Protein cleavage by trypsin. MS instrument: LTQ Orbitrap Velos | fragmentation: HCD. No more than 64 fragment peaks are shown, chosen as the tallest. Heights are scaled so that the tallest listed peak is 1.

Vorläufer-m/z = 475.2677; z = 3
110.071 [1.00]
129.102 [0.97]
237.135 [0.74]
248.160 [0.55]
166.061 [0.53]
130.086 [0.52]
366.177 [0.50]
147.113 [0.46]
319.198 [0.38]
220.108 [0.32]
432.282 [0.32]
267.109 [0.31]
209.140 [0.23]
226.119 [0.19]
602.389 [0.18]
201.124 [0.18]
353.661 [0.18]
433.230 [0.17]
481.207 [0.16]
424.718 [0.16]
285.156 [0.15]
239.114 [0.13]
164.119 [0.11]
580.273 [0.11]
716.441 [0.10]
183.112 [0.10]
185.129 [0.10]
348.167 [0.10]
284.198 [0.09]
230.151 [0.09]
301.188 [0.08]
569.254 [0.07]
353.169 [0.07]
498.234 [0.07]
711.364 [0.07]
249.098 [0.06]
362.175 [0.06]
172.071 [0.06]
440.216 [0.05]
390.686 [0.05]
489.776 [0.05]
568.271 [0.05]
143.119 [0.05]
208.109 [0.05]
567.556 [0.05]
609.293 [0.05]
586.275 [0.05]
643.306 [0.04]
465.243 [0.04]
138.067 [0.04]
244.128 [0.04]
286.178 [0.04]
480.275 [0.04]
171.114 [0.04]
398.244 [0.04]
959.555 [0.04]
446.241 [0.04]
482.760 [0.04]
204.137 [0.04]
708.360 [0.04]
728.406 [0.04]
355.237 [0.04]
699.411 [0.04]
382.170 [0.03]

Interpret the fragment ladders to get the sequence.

The neutral mass is 1422.781 Da for the 3+ precursor at m/z 475.2677.

y series, read from the C-terminus, starting from water plus a proton (19.018):
y1 147.113: +128.095 = K
y2 248.160: +101.047 = T
y3 319.198: +71.038 = A
y4 432.282: +113.084 = L/I
y6 602.389: +170.107 = a mass that would fit A + V, or G + L/I
y? 959.555: +357.166 = an unresolved gap
Whole peptide (MH+) minus the last y ion: 464.23 = an unresolved gap

We read the b series from the N-terminus, starting from a proton (1.007):
b2 237.135: +236.128 = a mass that would fit H + V
b3 366.177: +129.042 = E
b4 465.243: +99.066 = V
b5 580.273: +115.030 = D
b6 708.360: +128.087 = K

b 708.360 plus y 602.389 differs from the neutral mass plus two protons by 114.05 = N

What the steps support is {236.128}EVDKN{170.107}LATK; they leave the rest open. Read L as L or I.

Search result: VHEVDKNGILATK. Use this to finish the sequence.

236.128: VH, 236.127 by calculation
170.107: GI, 170.106 by calculation
Total: 1422.783 Da calculated, 1422.781 Da from the precursor.

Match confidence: near certain, 99%
Assigned peaks: 147.113 y1+, 248.160 y2+, 319.198 y3+, 432.282 y4+, 602.389 y6+, 959.555 y9+, 480.275 y9++, 237.135 b2+, 366.177 b3+, 465.243 b4+, 580.273 b5+, 708.360 b6+, 440.216 b8++, 129.102 y1-H2O+, 130.086 y1-NH3+, 230.151 y2-H2O+, 301.188 y3-H2O+, 699.411 y7-NH3+, 348.167 b3-H2O+, 209.140 a2+, 143.119 internal-GI-CO, 171.114 internal-GI, 172.071 internal-NG, 185.129 internal-LA, 239.114 internal-HE-CO, 244.128 internal-DK, 249.098 internal-HE-H2O, 267.109 internal-HE, 284.198 internal-GIL, 285.156 internal-NGI, 286.178 internal-LAT, 481.207 internal-HEVD, 110.071 H immonium